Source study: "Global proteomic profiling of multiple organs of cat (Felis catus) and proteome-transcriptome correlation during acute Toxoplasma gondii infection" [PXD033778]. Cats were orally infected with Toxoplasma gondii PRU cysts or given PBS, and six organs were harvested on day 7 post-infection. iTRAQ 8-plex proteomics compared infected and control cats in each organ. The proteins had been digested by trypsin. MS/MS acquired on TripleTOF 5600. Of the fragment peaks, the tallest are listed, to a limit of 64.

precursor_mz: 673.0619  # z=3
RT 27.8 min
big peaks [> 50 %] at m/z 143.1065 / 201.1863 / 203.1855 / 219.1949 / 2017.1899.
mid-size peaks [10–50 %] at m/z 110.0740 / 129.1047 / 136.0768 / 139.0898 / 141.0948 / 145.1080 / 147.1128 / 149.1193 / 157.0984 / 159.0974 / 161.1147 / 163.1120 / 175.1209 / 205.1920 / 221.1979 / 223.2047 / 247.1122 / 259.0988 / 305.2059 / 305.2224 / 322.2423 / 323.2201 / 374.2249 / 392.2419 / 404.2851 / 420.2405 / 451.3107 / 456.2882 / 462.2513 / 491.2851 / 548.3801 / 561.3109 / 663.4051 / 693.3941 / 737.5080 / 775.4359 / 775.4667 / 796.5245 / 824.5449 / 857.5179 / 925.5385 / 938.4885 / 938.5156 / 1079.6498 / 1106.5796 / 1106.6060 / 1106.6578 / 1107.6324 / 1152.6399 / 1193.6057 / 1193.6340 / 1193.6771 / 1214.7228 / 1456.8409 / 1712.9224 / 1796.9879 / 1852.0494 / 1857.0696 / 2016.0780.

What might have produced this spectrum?
[iTRAQ8plex]-SK[iTRAQ8plex]SPAYTLVWTR
Estimated confidence: 0.90
Alternative assignments: none in contention

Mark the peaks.
175.1209 → y1
1106.6060 → y9
136.0768 → Imm-Y
775.4359 → y6
392.2419 → b1
561.3109 → y4
456.2882 → b3^2
938.5156 → y7
462.2513 → y3
1193.6340 → y10
824.5449 → b2
1079.6498 → b5
1456.8409 → b8

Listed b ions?
b1, b2, b3, b5 and b8.

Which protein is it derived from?
Heparan sulfate proteoglycan 2 (HSPG2, A0ABI8AJX6), residues 1814 to 1825.

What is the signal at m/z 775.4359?
The ion at m/z 775.4359 is y6, corresponding to the last 6 residues (TLVWTR), charge 1+.

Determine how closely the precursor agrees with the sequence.
Compared with the calculated m/z (673.0612), the error amounts to +1.0 ppm.